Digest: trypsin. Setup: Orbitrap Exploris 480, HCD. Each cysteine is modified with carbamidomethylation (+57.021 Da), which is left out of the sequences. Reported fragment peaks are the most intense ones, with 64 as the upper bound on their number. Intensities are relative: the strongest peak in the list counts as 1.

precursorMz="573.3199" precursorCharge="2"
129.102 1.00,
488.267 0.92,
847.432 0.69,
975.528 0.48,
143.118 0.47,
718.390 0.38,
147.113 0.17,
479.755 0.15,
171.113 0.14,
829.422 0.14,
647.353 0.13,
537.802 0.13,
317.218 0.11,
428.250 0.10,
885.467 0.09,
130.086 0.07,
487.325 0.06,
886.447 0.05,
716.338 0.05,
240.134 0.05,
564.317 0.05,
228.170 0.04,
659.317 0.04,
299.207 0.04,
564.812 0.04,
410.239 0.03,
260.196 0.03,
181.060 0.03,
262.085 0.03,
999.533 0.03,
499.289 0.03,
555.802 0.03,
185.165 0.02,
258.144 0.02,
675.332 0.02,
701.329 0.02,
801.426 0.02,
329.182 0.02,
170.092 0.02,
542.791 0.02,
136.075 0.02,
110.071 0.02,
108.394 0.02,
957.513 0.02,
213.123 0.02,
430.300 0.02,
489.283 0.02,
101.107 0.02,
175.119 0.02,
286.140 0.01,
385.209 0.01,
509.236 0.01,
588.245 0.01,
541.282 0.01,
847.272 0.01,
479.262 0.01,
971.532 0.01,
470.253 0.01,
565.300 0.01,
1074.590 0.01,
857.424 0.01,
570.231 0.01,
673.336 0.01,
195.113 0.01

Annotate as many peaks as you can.
101.107 is imm(K); 129.102 is y1-H2O; 130.086 is y1-NH3; 143.118 is a2; 147.113 is y1; 171.113 is b2; 228.170 is int. VK; 240.134 is int. KE-H2O; 258.144 is int. KE; 260.196 is y2; 299.207 is b3; 317.218 is y3; 329.182 is int. KEA; 410.239 is b4-H2O; 428.250 is b4; 430.300 is y4; 479.262 is y9-H2O^2+; 479.755 is y9-NH3^2+; 487.325 is y5; 488.267 is y9^2+; 499.289 is b5; 537.802 is y10^2+; 564.317 is prec-H2O^2+; 564.812 is prec-NH3^2+; 647.353 is y6; 659.317 is b6; 716.338 is b7; 718.390 is y7; 801.426 is a8; 829.422 is b8; 847.432 is y8; 886.447 is b9; 957.513 is y9-H2O; 971.532 is a10; 975.528 is y9; 999.533 is b10; 1074.590 is y10

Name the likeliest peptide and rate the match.
AVKEACGLGLK
Certainty: 0.99

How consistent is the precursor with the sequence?
The theoretical value, m/z 573.3210, yields a relative error of -1.9 ppm.

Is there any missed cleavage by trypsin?
1, after K3.

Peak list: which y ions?
y1, y2, y3, y4, y5, y6, y7, y8, y9 and y10.